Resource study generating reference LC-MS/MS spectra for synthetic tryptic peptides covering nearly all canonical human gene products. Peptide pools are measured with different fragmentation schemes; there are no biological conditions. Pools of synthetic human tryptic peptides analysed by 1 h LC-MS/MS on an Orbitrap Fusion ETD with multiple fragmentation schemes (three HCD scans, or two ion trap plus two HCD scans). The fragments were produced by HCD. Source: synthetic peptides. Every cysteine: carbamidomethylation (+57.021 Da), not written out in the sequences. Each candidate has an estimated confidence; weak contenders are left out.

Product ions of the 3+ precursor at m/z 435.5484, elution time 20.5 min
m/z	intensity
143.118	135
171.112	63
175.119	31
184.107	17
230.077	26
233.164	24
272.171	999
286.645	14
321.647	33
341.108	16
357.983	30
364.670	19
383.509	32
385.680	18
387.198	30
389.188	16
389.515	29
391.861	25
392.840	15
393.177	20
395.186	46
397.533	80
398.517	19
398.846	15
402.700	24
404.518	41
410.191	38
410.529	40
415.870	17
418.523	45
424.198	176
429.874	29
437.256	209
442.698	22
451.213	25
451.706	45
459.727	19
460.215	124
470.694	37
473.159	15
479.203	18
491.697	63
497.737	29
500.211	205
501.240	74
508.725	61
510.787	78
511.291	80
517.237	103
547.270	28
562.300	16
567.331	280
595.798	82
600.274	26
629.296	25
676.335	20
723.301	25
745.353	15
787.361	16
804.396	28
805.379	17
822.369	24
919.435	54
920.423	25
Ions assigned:
175.119: y(1)
184.107: a(2)
230.077: int(ND)
272.171: y(2)
387.198: y(3)
397.533: y(10) 3+
402.700: b(7) 2+
429.874: parent-NH3 3+
451.213: b(8)-NH3 2+
459.727: b(8) 2+
473.159: int(DQND)
497.737: y(8) 2+
501.240: y(4)
508.725: b(9)-NH3 2+
517.237: b(9) 2+
547.270: y(9) 2+
562.300: int(PVHLD)
595.798: y(10) 2+
629.296: y(5)
676.335: b(6)
804.396: b(7)
Matches:
1) NPVHLDQNDPR - 99%
Modifications: none; Elemental formula: C54H85N19O19; Matched intensity: 43%; Bonds covered: 8 of 10; Measured neutral mass: 1303.623 Da